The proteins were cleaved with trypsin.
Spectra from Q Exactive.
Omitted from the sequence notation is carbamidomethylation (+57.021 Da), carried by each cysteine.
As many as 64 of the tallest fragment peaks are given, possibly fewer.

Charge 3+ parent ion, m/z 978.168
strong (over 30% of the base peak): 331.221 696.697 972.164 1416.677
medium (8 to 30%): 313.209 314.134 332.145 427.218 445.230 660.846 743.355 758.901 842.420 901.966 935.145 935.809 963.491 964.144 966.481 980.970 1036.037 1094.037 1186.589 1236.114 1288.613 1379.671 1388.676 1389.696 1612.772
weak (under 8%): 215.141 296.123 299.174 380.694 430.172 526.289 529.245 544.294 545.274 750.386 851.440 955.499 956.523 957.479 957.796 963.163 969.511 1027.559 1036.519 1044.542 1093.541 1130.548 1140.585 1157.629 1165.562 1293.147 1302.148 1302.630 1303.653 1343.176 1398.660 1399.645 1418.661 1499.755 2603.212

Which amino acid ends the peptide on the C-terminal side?
It is arginine (R).

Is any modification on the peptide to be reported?
No, none.

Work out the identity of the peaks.
331.221 y2 +RR | 380.694 y5^2+ +WQD | 1157.629 y9 | 660.846 y10^2+ +Y | 758.901 y12^2+ +PV | 851.440 y14^2+ +GQ | 901.966 y15^2+ +T | 966.481 y16^2+ +E | 1044.542 y17^2+ +R | 935.145 y23^3+ | 332.145 b3 +ETT | 445.230 b4 +I | 544.294 b5 +V | 1130.548 b9 | 1288.613 b11 +TG | 1416.677 b12 +Q | 1612.772 b14 +PV | 980.970 b17^2+ +YNA | 1379.671 b23^2+ | 313.209 y2-18 | 743.355 y5-17 | 842.420 y6-17 | 955.499 y7-17 | 1140.585 y9-17 | 1303.653 y10-17 | 1499.755 y12-17 | 750.386 y12-17^2+ | 957.479 y16-18^2+ | 1036.037 y17-17^2+ | 1093.541 y18-17^2+ | 1186.589 y19-17^2+ | 1236.114 y20-17^2+ | 1343.176 y22-17^2+ | 314.134 b3-18 | 427.218 b4-18 | 526.289 b5-18 | 1398.660 b12-18 | 1399.645 b12-17 | 1388.676 a12 | 972.164 p-18^3+ | 215.141 internal-TI | 430.172 internal-WQD | 545.274 internal-PVYNA | 1094.037 y18-17^2+ 13C

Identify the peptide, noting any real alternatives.
ETTIVWDRETGQPVYNAIVWQDRR
Match probability: 0.99